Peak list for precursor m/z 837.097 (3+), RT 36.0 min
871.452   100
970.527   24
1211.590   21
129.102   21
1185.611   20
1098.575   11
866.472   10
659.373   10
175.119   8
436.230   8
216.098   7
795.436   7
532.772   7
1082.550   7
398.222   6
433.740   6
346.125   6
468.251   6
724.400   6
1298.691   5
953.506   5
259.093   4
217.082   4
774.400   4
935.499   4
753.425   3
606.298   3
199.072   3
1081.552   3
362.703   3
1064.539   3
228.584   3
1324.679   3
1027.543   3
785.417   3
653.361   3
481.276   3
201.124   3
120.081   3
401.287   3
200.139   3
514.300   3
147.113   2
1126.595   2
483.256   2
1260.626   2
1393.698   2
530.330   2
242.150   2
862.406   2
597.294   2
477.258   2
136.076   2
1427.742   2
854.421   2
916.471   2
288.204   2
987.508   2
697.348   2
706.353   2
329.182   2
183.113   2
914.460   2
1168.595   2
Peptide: [Acetyl]-AKPAATAAAASEELSQVPDEELLR (secure)
Formula: C107H177N29O40
Share of listed intensity explained: 86%
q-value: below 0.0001
Residues the ladder does not order: A1-K2, P3-A5, T6-A7
Annotated peaks:
y1	175.119
y2	288.204
y3	401.287
y4	530.330
y5	659.373
y6	774.400
y7	871.452
y7(2+)	436.230
y8	970.527
y9	1098.575
y10	1185.611
y11	1298.691
y12	1427.742
b2	242.150
b5	481.276
b7	653.361
b8	724.400
b8(2+)	362.703
b9	795.436
b9(2+)	398.222
b10	866.472
b10(2+)	433.740
b11	953.506
b11(2+)	477.258
b12	1082.550
b13	1211.590
b13(2+)	606.298
b14	1324.679
b15(2+)	706.353
y7-17	854.421
y9-17	1081.552
y10-17	1168.595
b11-18	935.499
b11-18(2+)	468.251
b12-18	1064.539
b12-18(2+)	532.772
b13-18(2+)	597.294
b15-18	1393.698
b15-18(2+)	697.348
internal LS-18	183.113
internal SE-18	199.072
internal LS	201.124
internal SQ	216.098
internal SE	217.082
internal EE	259.093
internal LSQ	329.182
internal SEE	346.125
internal PAATAA	483.256

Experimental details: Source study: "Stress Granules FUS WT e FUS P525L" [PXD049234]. Organism of origin: Homo sapiens. Sample details: material: stress granule immunoprecipitate; genotype: FUS wild type; treatment: anti-GFP pull-down (GFP-G3BP1); stress: sodium arsenite 0.5 mM. Enzyme: trypsin. Instrument used: Orbitrap Exploris 480. Fragmentation used: HCD.